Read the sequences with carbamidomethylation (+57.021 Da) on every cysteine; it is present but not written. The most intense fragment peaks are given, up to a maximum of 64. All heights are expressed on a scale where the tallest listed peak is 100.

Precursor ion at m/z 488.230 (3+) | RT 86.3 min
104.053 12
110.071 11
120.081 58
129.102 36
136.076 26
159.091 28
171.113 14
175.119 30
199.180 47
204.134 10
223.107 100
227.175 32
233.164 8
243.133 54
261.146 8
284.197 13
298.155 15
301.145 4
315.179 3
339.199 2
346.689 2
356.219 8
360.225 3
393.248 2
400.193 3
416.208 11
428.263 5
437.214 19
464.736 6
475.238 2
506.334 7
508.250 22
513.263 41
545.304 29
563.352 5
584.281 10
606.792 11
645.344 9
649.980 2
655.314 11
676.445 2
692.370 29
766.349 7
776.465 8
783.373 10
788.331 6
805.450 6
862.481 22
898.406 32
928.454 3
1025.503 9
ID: SYWKDQFAFDR
Confidence: very strong, 99%
Other possibilities: none in contention
Modified residues: none | Molecular formula: C69H91N17O19 | Intensity explained: 42% | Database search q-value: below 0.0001 | Protein: Glucosidase II subunit alpha (aagr-3, Q20239) | Species: Caenorhabditis elegans | Measured neutral mass: 1461.668 Da | Stretches of unproven order: S1-Y2, W3-K4, F9-D10
Annotation: {"120.081": "Imm-F", "136.076": "Imm-Y", "159.091": "Imm-W", "175.119": "y1", "223.107": "a2", "315.179": "WK internal", "437.214": "y3", "508.250": "y4", "606.792": "y9^2", "655.314": "y5", "766.349": "y6-17", "783.373": "y6", "898.406": "y7"}

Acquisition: This sample is of Caenorhabditis elegans origin. Recorded for this sample: material: whole worms; extract: tryptic digest of worm lysate. Digestion: trypsin. Spectra were acquired on Q Exactive.